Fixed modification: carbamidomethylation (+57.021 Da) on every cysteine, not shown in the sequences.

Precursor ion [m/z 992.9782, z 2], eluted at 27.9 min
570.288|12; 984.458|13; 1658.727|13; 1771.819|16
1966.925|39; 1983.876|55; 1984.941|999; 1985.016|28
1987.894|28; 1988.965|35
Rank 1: NVIQDKDFETNSQYQR
How sure: low
Also possible: none found
Peak labels: b5 570.29; p-NH3++ 984.46; y13 1658.73; y14 1771.82; p 1984.94

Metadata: Organism: Chryseobacterium nematophagum. Sample conditions: material: culture supernatant (secreted proteins); time: overnight culture; extract: TCA precipitation. Digest: trypsin. Instrument used: timsTOF HT.